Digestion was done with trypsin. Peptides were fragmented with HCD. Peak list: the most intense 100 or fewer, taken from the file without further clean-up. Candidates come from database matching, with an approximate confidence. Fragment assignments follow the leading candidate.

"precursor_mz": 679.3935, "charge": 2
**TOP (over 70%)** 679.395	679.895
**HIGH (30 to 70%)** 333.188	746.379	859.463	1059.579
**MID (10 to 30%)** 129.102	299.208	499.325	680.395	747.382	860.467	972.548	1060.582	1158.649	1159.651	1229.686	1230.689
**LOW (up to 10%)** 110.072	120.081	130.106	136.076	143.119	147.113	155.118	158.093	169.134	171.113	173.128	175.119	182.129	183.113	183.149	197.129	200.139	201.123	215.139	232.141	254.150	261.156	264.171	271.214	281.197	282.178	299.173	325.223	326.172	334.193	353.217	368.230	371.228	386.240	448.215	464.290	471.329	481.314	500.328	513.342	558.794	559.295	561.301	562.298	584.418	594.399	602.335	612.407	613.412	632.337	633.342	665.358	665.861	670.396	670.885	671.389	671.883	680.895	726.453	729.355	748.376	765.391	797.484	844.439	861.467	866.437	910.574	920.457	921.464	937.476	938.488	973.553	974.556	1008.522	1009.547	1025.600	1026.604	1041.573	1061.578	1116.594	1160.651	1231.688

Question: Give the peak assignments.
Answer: {"175.119": "y1", "232.141": "y2", "333.188": "y3", "448.215": "y4", "561.301": "y5", "632.337": "y6", "746.379": "y7", "859.463": "y8", "972.548": "y9", "1059.579": "y10", "1158.649": "y11", "1229.686": "y12", "200.139": "b2", "299.208": "b3", "386.240": "b4", "499.325": "b5", "612.407": "b6", "726.453": "b7", "797.484": "b8", "910.574": "b9", "1025.600": "b10", "158.093": "y1-NH3", "729.355": "y7-NH3", "1041.573": "y10-H2O", "182.129": "b2-H2O", "183.113": "b2-NH3", "281.197": "b3-H2O", "282.178": "b3-NH3", "368.230": "b4-H2O", "481.314": "b5-H2O", "594.399": "b6-H2O", "271.214": "a3", "471.329": "a5", "584.418": "a6", "670.885": "precursor-NH3 2+", "679.395": "precursor 2+", "143.119": "int AV-CO", "171.113": "int AV", "173.128": "int SL-CO", "201.123": "int SL", "299.173": "int INA", "371.228": "int AVSL", "334.193": "y3 iso1", "500.328": "b5 iso1", "613.412": "b6 iso1", "633.342": "y6 iso1", "671.389": "precursor-NH3 2+ iso1", "679.895": "precursor 2+ iso1", "680.395": "precursor 2+ iso2", "680.895": "precursor 2+ iso3", "747.382": "y7 iso1", "860.467": "y8 iso1", "861.467": "y8 iso2", "973.553": "y9 iso1", "974.556": "y9 iso2", "1026.604": "b10 iso1", "1060.582": "y10 iso1", "1061.578": "y10 iso2", "1159.651": "y11 iso1", "1160.651": "y11 iso2", "1230.689": "y12 iso1", "1231.688": "y12 iso2"}

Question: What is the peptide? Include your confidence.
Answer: KAVSLINAIDTGR, probability 0.99

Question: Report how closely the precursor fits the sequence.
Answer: The calculated m/z equals 679.3935; accordingly, the error equals 0.0 ppm.

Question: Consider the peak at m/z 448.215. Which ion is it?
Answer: What appears at m/z 448.215 is y4, namely the last 4 residues (DTGR), charge 1+.

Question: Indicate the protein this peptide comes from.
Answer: COMM domain-containing protein 10 (COMMD10, Q9Y6G5), residues 17 to 29.

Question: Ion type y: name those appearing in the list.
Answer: y1, y2, y3, y4, y5, y6, y7, y8, y9, y10, y11 and y12.